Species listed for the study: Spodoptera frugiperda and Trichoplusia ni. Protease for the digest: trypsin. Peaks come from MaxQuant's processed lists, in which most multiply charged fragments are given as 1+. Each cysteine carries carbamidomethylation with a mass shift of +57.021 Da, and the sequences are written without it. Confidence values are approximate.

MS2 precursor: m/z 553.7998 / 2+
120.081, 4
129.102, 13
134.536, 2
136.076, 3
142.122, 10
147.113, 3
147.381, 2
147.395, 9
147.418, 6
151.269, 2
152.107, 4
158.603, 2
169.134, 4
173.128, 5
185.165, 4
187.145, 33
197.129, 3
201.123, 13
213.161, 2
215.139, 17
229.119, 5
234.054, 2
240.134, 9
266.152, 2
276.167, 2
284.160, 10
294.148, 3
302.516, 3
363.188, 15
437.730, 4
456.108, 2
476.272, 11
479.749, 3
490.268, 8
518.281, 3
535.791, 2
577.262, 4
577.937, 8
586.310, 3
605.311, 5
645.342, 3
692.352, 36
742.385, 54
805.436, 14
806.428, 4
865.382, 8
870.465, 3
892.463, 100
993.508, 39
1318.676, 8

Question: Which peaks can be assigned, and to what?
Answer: y1 at 147.113, y3 at 363.188, y4 at 476.272, y5 at 605.311, y6 at 692.352, y7 at 805.436, y8 at 892.463, y9 at 993.508, b2 at 215.139, y1-H2O at 129.102, y8-H2O(2+) at 437.730, b2-H2O at 197.129, b3-H2O at 284.160, a2 at 187.145, int SL-CO at 173.128, int SL at 201.123

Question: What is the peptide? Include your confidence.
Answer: LTSLSEISEK (99%)

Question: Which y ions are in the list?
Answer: y1, y3, y4, y5, y6, y7, y8 and y9.

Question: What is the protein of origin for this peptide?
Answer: Dedicator of cytokinesis protein 9 (A0A5Q0TYY9, Spodoptera frugiperda), residues 1800 to 1809 (other genes whose proteins hold it: 3).

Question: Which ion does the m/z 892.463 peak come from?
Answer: The annotation at m/z 892.463 is y8, which stands for the last 8 residues (SLSEISEK), charge 1+.